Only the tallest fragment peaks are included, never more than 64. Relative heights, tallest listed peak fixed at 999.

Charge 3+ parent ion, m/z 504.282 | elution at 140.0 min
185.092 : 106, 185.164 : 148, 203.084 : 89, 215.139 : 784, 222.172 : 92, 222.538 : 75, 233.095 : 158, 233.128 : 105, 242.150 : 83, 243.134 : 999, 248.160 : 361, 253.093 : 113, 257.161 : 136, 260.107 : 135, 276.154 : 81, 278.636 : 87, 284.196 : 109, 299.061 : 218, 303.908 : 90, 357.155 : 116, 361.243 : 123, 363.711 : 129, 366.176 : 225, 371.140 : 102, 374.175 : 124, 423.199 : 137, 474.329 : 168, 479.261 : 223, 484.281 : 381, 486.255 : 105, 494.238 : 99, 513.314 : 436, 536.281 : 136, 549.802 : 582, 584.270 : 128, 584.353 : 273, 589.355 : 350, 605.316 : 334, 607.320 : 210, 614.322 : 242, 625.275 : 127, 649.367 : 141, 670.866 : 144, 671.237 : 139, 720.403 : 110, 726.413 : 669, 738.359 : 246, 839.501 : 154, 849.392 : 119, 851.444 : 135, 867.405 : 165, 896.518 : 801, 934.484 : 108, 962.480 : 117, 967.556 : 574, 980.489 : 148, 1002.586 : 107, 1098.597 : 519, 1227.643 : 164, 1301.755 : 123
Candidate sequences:
1. AVLEMAGIHDILTK - firm
Modified residues: none
From protein: Small ribosomal subunit protein uS5 (rpsE, Q8KAI8)
Position in protein: 118-131
Taxon: Chlorobaculum tepidum
Precursor neutral mass: 1509.824 Da
Order not shown by the fragments: T13-K14
Annotation: 248.16 y2 | 361.24 y3 | 474.33 y4 | 589.36 y5 | 726.41 y6 | 363.71 y6^2+ | 839.50 y7 | 896.52 y8 | 967.56 y9 | 484.28 y9^2+ | 1098.60 y10 | 549.80 y10^2+ | 1227.64 y11 | 614.32 y11^2+ | 670.87 y12^2+ | 720.40 y13^2+ | 284.20 b3 | 605.32 y11-H2O^2+ | 203.08 int. MA | 215.14 int. LT | 242.15 int. AGI | 243.13 int. LE | 253.09 int. HD | 260.11 int. MAG | 366.18 int. IHD | 374.18 int. LEM | 423.20 int. GIHD | 479.26 int. IHDI

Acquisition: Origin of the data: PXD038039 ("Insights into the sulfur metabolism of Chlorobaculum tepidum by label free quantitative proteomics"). The sample analysed here came from Chlorobaculum tepidum TLS. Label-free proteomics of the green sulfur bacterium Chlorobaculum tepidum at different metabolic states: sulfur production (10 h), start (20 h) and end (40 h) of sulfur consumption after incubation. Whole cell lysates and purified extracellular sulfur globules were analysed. Conditions of this sample: material: whole cell lysate; time: 40 hours post incubation. The sample was digested using trypsin. How were the ions fragmented? By HCD.